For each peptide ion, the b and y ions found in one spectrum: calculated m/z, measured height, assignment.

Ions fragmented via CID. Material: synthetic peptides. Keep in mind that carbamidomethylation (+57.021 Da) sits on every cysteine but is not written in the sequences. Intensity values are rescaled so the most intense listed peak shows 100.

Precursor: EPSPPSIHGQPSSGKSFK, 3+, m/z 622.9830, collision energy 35
191.110	1	y3²⁺
227.103	1	b2
255.158	1	y4²⁺
294.181	1	y2
314.135	1	b3
327.184	2	y6²⁺
370.701	1	y7²⁺
381.213	5	y3
411.187	1	b4
419.227	100	y8²⁺
423.211	1	b8²⁺
451.722	31	b9²⁺
483.256	2	y9²⁺
508.240	3	b5
509.308	13	y4
511.767	24	y10²⁺
515.751	2	b10²⁺
564.278	2	b11²⁺
566.330	8	y5
580.296	54	y11²⁺
636.838	25	y12²⁺
651.310	1	b13²⁺
653.362	14	y6
680.354	33	y13²⁺
728.881	63	y14²⁺
740.394	11	y7
777.407	75	y15²⁺
787.384	1	b16²⁺
820.923	76	y16²⁺
837.446	85	y8
845.415	1	b8
860.918	10	b17²⁺
869.450	1	y17²⁺
902.437	1	b9
965.505	1	y9
1022.527	1	y10
1030.495	1	b10
1127.548	1	b11
1214.580	1	b12
1272.670	1	y12
1358.634	1	b14

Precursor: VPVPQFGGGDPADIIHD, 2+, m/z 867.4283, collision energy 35
271.104	8	y2
296.197	2	b3
384.188	4	y3
393.250	1	b4
448.211	1	y8²⁺
497.272	11	y4
521.308	3	b5
607.278	1	y12²⁺
612.299	3	y5
668.377	5	b6
671.307	2	y13²⁺
683.336	3	y6
719.833	100	y14²⁺
725.398	4	b7
769.368	15	y15²⁺
780.389	61	y7
782.420	7	b8
800.910	36	b16²⁺
817.894	18	y16²⁺
839.441	64	b9
895.416	3	y8
952.437	2	y9
954.468	53	b10
1009.458	6	y10
1066.480	11	y11
1122.558	4	b12
1213.548	12	y12
1237.585	18	b13
1341.607	1	y13
1350.669	11	b14
1438.660	18	y14
1463.753	23	b15
1537.728	2	y15
1634.781	1	y16

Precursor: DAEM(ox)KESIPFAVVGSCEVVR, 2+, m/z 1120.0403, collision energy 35
316.114	1	b3
373.256	1	y3
463.149	2	b4
502.298	1	y4
538.282	1	y10²⁺
591.244	1	b5
618.284	1	b11²⁺
660.342	1	y12²⁺
662.329	2	y5
717.353	1	b13²⁺
720.287	5	b6
749.361	2	y6
760.401	1	y14²⁺
789.379	2	b15²⁺
806.383	16	y7
807.319	8	b7
869.395	1	b16²⁺
888.969	2	y16²⁺
905.451	15	y8
920.403	14	b8
983.450	1	b18²⁺
1004.519	8	y9
1017.456	1	b9
1032.984	1	b19²⁺
1075.556	6	y10
1164.524	1	b10
1222.625	2	y11
1235.561	2	b11
1319.678	100	y12
1334.630	2	b12
1432.762	6	y13
1433.698	7	b13
1490.720	1	b14
1519.794	9	y14
1577.752	1	b15
1648.836	5	y15
1737.782	1	b16
1776.931	1	y16
1866.825	1	b17
1923.967	1	y17
1965.893	1	b18

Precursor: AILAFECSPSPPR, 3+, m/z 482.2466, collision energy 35
175.119	3	y1
185.116	16	y3²⁺
185.128	16	b2
272.172	4	y2
277.158	2	y5²⁺
298.213	11	b3
369.224	16	y3
369.250	16	b4
400.690	3	y7²⁺
456.257	9	y4
465.211	18	y8²⁺
516.318	5	b5
538.745	36	y9²⁺
553.309	3	y5
574.264	39	y10²⁺
630.806	100	y11²⁺
640.341	1	y6
645.361	4	b6
687.348	3	y12²⁺
800.372	1	y7
805.391	1	b7
892.423	1	b8
929.415	1	y8
989.476	1	b9

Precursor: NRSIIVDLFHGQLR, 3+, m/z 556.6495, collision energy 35
175.119	4	y1
179.595	1	b3²⁺
236.137	1	b4²⁺
237.145	1	y4²⁺
271.151	3	b2
288.203	3	y2
292.679	1	b5²⁺
305.675	69	y5²⁺
342.214	2	b6²⁺
358.183	1	b3
379.209	18	y6²⁺
399.727	7	b7²⁺
416.262	7	y3
435.751	57	y7²⁺
456.269	8	b8²⁺
471.267	11	b4
473.283	100	y4
493.264	9	y8²⁺
529.803	11	b9²⁺
542.799	7	y9²⁺
584.352	30	b5
598.333	22	b10²⁺
599.341	6	y10²⁺
610.342	92	y5
626.844	5	b11²⁺
655.883	3	y11²⁺
683.420	9	b6
690.873	12	b12²⁺
699.399	7	y12²⁺
747.415	9	b13²⁺
757.410	34	y6
777.449	1	y13²⁺
798.447	81	b7
870.494	5	y7
911.531	32	b8
985.521	7	y8
1058.599	35	b9
1084.590	1	y9
1197.674	1	y10
1252.680	1	b11

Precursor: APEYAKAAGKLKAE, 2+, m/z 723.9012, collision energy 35
219.098	1	y2
298.140	4	b3
347.193	9	y3
366.190	1	b7²⁺
394.237	1	y8²⁺
430.219	1	b9²⁺
458.285	2	y9²⁺
460.277	8	y4
461.203	9	b4
493.803	3	y10²⁺
494.267	3	b10²⁺
532.240	14	b5
550.809	11	b11²⁺
575.335	16	y11²⁺
588.372	4	y5
614.856	100	b12²⁺
639.856	22	y12²⁺
645.393	21	y6
650.375	43	b13²⁺
660.335	20	b6
688.383	14	y13²⁺
716.430	9	y7
731.372	5	b7
787.467	28	y8
802.409	20	b8
859.431	5	b9
915.562	22	y9
986.599	14	y10
987.526	21	b10
1100.610	19	b11
1149.663	11	y11
1228.705	2	b12
1278.705	3	y12
1299.742	1	b13
1375.758	1	y13

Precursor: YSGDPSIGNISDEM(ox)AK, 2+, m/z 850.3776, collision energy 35
251.103	4	b2
308.124	2	b3
365.185	3	y3
423.151	21	b4
462.211	2	y8²⁺
494.228	12	y4
520.204	3	b5
547.263	4	y10²⁺
590.779	5	y11²⁺
607.236	23	b6
609.255	9	y5
639.306	98	y12²⁺
696.287	53	y6
720.320	48	b7
725.330	17	y14²⁺
768.846	13	y15²⁺
777.341	14	b8
809.371	28	y7
891.384	8	b9
923.414	14	y8
980.435	100	y9
1004.468	19	b10
1091.500	6	b11
1093.519	17	y10
1180.551	7	y11
1206.527	7	b12
1277.604	66	y12
1335.570	2	b13
1392.631	1	y13
1449.653	1	y14
1482.605	2	b14
1536.685	1	y15
1553.642	2	b15

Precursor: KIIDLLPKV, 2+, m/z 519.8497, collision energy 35
242.186	6	b2
246.181	8	y2
285.205	1	y5²⁺
292.194	1	b5²⁺
343.234	75	y3
348.736	1	b6²⁺
355.270	7	b3
397.263	1	b7²⁺
399.260	1	y7²⁺
456.318	17	y4
461.310	6	b8²⁺
470.297	75	b4
569.402	29	y5
583.381	18	b5
684.429	17	y6
696.465	100	b6
793.518	9	b7
797.513	57	y7
910.597	43	y8
921.613	5	b8

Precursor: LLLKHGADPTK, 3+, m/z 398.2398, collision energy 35
147.113	3	y1
173.110	1	y3²⁺
227.175	14	b2
248.160	1	y2
266.142	1	y5²⁺
294.653	1	y6²⁺
303.210	1	b5²⁺
331.721	1	b6²⁺
340.259	1	b3
345.213	53	y3
363.182	6	y7²⁺
367.240	1	b7²⁺
424.753	84	b8²⁺
427.230	4	y8²⁺
460.240	2	y4
468.354	1	b4
473.279	1	b9²⁺
483.772	100	y9²⁺
523.803	5	b10²⁺
531.277	3	y5
540.314	32	y10²⁺
588.299	6	y6
605.413	1	b5
662.435	1	b6
725.358	8	y7
733.472	1	b7
848.499	1	b8
853.453	1	y8
945.552	1	b9

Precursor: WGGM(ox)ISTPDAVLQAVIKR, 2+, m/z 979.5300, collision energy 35
301.130	2	b3
303.214	2	y2
416.298	5	y3
448.165	5	b4
499.329	2	y9²⁺
515.366	5	y4
561.249	5	b5
586.404	8	y5
605.369	6	y11²⁺
648.281	3	b6
655.893	4	y12²⁺
699.409	8	y13²⁺
714.462	12	y6
749.329	7	b7
755.951	12	y14²⁺
827.546	19	y7
829.469	10	y15²⁺
846.381	9	b8
857.980	13	y16²⁺
886.490	10	y17²⁺
892.474	7	b17²⁺
926.615	19	y8
961.408	100	b9
997.652	31	y9
1032.446	2	b10
1112.679	6	y10
1131.514	5	b11
1209.731	85	y11
1244.598	3	b12
1310.779	24	y12
1372.657	3	b13
1397.811	46	y13
1443.694	11	b14
1510.895	9	y14
1542.762	3	b15
1655.846	2	b16
1657.931	1	y15
1714.952	3	y16
1783.941	5	b17

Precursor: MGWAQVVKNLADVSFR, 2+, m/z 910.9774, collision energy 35
322.187	5	y2
375.149	10	b3
409.219	20	y3
446.186	15	b4
461.243	1	y8²⁺
508.288	96	y4
525.291	6	y9²⁺
564.305	3	b10²⁺
574.244	8	b5
623.315	25	y5
624.359	10	y11²⁺
657.337	8	b12²⁺
673.313	19	b6
688.388	12	y12²⁺
694.352	34	y6
723.907	12	y13²⁺
750.387	4	b14²⁺
772.381	26	b7
807.436	32	y7
816.946	29	y14²⁺
845.457	15	y15²⁺
900.476	5	b8
921.479	70	y8
1014.519	12	b9
1049.574	87	y9
1127.603	15	b10
1148.642	100	y10
1198.640	12	b11
1247.711	53	y11
1313.667	64	b12
1375.769	17	y12
1412.735	13	b13
1446.806	5	y13
1499.767	1	b14
1632.886	1	y14
1646.836	3	b15

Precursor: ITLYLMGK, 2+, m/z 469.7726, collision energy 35
147.113	1	y1
204.134	3	y2
215.139	29	b2
224.633	1	y4²⁺
328.223	1	b3
335.175	5	y3
362.707	4	y6²⁺
413.231	1	y7²⁺
448.259	8	y4
491.286	2	b4
604.370	2	b5
611.322	26	y5
724.406	100	y6
735.411	2	b6
792.432	1	b7
825.454	20	y7

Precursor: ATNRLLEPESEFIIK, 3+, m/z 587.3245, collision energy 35
173.092	1	b2
260.197	2	y2
278.664	1	b5²⁺
287.135	1	b3
325.200	1	y5²⁺
335.206	6	b6²⁺
368.716	1	y6²⁺
373.281	1	y3
399.727	22	b7²⁺
433.237	1	y7²⁺
443.236	2	b4
448.253	3	b8²⁺
481.763	100	y8²⁺
512.775	4	b9²⁺
520.349	3	y4
546.285	7	y9²⁺
556.291	6	b10²⁺
556.320	6	b5
620.812	1	b11²⁺
649.392	2	y5
659.369	1	y11²⁺
669.404	14	b6
694.346	1	b12²⁺
736.424	9	y6
737.419	5	y12²⁺
750.888	4	b13²⁺
794.441	9	y13²⁺
798.447	68	b7
807.430	4	b14²⁺
844.965	1	y14²⁺
865.467	3	y7
895.500	1	b8
962.519	30	y8
1024.542	1	b9
1091.562	4	y9
1111.574	1	b10
1240.617	1	b11

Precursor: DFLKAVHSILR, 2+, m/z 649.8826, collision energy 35
263.103	4	b2
288.163	2	b5²⁺
288.203	2	y2
313.193	1	y5²⁺
376.187	3	b3
398.245	1	y7²⁺
401.287	2	y3
406.227	1	b7²⁺
449.743	1	b8²⁺
462.293	8	y8²⁺
488.319	7	y4
504.282	2	b4
506.285	1	b9²⁺
518.835	14	y9²⁺
575.319	6	b5
592.369	100	y10²⁺
625.378	16	y5
674.387	3	b6
724.446	15	y6
795.484	30	y7
811.446	9	b7
898.478	2	b8
923.578	8	y8
1011.562	1	b9
1036.663	1	y9
1124.646	5	b10
1183.731	1	y10